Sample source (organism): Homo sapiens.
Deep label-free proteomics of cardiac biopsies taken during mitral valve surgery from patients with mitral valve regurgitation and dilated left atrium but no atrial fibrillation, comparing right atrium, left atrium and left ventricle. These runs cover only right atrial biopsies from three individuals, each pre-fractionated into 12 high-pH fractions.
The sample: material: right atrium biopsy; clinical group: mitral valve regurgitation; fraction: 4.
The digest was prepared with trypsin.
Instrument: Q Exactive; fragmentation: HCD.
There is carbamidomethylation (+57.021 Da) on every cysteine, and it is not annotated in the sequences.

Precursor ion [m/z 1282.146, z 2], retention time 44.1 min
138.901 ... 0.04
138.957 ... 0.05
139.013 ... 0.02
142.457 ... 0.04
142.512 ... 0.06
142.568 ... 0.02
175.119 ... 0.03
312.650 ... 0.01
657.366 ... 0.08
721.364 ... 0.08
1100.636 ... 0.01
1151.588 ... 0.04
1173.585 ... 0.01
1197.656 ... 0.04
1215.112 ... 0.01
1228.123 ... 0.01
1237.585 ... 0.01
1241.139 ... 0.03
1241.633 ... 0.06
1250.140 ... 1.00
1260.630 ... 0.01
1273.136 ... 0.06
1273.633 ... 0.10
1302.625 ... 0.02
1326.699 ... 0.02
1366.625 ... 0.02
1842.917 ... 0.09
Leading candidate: LLISLSQGNRDESTNVDM[Oxidation]SLAQR - weak
Measured neutral mass: 2562.277 Da
Interpreted peaks: 175.12 [y1], 657.37 [y6-64], 721.36 [y6], 1173.59 [y11-64], 1197.66 [b11], 1237.59 [y11], 1250.14 [prec-64(2+)], 1273.14 [prec-18(2+)], 1273.63 [prec-17(2+)], 1302.63 [y12-64], 1326.70 [b12], 1366.63 [y12], 1842.92 [b17]